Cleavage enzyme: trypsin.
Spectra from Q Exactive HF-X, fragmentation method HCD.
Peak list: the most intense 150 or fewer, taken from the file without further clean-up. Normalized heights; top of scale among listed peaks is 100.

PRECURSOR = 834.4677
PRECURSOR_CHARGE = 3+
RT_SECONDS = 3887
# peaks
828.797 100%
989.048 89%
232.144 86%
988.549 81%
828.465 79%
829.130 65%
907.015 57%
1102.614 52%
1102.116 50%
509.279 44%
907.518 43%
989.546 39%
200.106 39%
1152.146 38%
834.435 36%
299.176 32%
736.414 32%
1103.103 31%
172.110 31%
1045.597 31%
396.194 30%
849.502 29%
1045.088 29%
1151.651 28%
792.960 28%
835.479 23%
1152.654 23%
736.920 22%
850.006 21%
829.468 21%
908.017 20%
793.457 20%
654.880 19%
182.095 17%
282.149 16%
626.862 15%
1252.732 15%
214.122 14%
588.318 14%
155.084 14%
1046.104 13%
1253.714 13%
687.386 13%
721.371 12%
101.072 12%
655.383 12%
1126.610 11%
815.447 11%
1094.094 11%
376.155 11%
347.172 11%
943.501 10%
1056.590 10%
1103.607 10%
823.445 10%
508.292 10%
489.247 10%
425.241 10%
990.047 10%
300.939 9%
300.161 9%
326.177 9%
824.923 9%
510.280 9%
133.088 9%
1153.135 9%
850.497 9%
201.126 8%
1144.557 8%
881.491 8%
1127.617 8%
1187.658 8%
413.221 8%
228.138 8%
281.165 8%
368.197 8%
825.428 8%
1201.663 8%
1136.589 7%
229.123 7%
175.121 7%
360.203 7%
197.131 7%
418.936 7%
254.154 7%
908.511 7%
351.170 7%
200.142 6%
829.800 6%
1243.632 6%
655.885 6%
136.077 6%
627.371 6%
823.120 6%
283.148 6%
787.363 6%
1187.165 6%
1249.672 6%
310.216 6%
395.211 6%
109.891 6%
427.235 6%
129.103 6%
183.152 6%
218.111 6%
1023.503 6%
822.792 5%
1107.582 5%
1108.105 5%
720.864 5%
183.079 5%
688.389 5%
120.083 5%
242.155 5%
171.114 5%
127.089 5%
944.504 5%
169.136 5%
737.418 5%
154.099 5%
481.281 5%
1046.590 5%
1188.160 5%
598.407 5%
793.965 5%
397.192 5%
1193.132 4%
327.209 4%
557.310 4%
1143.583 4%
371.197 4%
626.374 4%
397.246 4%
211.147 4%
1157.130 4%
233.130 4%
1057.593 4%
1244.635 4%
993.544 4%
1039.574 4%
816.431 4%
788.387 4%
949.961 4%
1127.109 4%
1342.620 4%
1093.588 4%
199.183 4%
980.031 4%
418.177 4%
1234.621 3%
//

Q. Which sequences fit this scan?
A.
1. QAVNLYDLLYGTIRPVQPLN(deam)GR: confident

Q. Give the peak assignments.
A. [(175.121, "y(1)"), (232.144, "y(2)"), (347.172, "y(3)"), (557.310, "y(5)"), (881.491, "y(8)"), (626.374, "y(11)++"), (654.880, "y(12)++"), (736.414, "y(13)++"), (792.960, "y(14)++"), (849.502, "y(15)++"), (907.015, "y(16)++"), (988.549, "y(17)++"), (1045.088, "y(18)++"), (1102.116, "y(19)++"), (1151.651, "y(20)++"), (1187.165, "y(21)++"), (200.106, "b(2)"), (299.176, "b(3)"), (413.221, "b(4)"), (980.031, "y(17)-NH3++"), (1093.588, "y(19)-NH3++"), (182.095, "b(2)-H2O"), (183.079, "b(2)-NH3"), (281.165, "b(3)-H2O"), (282.149, "b(3)-NH3"), (395.211, "b(4)-H2O"), (396.194, "b(4)-NH3"), (508.292, "b(5)-H2O"), (509.279, "b(5)-NH3"), (101.072, "a(1)"), (172.110, "a(2)"), (828.465, "precursor-H2O+++"), (169.136, "internal-PV-CO"), (171.114, "internal-AV"), (183.152, "internal-PL-CO"), (197.131, "internal-PV"), (200.142, "internal-NL-CO"), (201.126, "internal-DL-CO"), (211.147, "internal-PL"), (214.122, "internal-VN"), (228.138, "internal-NL"), (229.123, "internal-DL"), (326.177, "internal-PLN(deam)"), (327.209, "internal-VNL"), (136.077, "imm Y"), (510.280, "b(5)-NH3 isotope"), (655.383, "y(12)++ isotope"), (655.885, "y(12)++ 2nd isotope"), (736.920, "y(13)++ isotope"), (737.418, "y(13)++ 2nd isotope"), (793.457, "y(14)++ isotope"), (793.965, "y(14)++ 2nd isotope"), (828.797, "precursor-H2O+++ isotope"), (829.130, "precursor-H2O+++ 2nd isotope"), (829.468, "precursor-H2O+++ 3rd isotope"), (850.006, "y(15)++ isotope"), (907.518, "y(16)++ isotope"), (908.017, "y(16)++ 2nd isotope"), (908.511, "y(16)++ 3rd isotope"), (989.048, "y(17)++ isotope"), (989.546, "y(17)++ 2nd isotope"), (990.047, "y(17)++ 3rd isotope"), (1045.597, "y(18)++ isotope"), (1046.104, "y(18)++ 2nd isotope"), (1102.614, "y(19)++ isotope"), (1152.146, "y(20)++ isotope"), (1152.654, "y(20)++ 2nd isotope"), (1187.658, "y(21)++ isotope"), (1188.160, "y(21)++ 2nd isotope")]